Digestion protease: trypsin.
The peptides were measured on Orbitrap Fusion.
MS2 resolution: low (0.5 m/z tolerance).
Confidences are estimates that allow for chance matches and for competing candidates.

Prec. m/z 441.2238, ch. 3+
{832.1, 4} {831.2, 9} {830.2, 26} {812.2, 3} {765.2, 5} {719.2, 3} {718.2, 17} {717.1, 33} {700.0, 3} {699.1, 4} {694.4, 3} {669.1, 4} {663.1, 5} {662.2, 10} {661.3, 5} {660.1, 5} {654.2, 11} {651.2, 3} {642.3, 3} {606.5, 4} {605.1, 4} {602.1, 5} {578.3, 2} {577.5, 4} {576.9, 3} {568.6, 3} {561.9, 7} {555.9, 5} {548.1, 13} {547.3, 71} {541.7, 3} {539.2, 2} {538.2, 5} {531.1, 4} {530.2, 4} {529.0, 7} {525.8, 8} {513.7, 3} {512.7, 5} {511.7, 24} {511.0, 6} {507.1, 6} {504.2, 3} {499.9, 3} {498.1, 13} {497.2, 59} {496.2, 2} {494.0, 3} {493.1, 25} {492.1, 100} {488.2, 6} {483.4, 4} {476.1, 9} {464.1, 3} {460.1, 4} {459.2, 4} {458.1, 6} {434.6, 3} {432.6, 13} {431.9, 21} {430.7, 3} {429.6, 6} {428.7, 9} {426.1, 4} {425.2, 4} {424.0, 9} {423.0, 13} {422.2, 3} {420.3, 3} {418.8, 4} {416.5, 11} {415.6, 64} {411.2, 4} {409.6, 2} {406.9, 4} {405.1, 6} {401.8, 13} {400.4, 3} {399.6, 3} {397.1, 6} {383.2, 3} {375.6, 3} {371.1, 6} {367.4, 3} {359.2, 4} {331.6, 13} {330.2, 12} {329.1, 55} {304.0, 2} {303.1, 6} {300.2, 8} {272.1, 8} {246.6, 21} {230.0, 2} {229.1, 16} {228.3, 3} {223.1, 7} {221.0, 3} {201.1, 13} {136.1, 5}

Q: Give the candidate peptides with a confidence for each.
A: DLAASAMGIYGPR
ID confidence: 99%

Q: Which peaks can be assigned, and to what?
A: {"y2+ +PR": 272.1, "y3+ +G": 329.1, "y4+ +Y": 492.1, "y4++": 246.6, "y5+ +I": 605.1, "y6+ +G": 662.2, "y6++": 331.6, "y8++ +AM": 432.6, "y9++ +S": 476.1, "y10++ +A": 511.7, "y11++ +A": 547.3, "b2+ +DL": 229.1, "b4+ +AA": 371.1, "b5+ +S": 458.1, "b6+ +A": 529.0, "b7+ +M": 660.1, "b8+ +G": 717.1, "b9+ +I": 830.2, "b9++": 415.6, "b10++ +Y": 497.2, "b11++ +G": 525.8, "a2+": 201.1, "y4+ M+1": 493.1, "y6+ M+1": 663.1, "b8+ M+1": 718.2, "b9+ M+1": 831.2}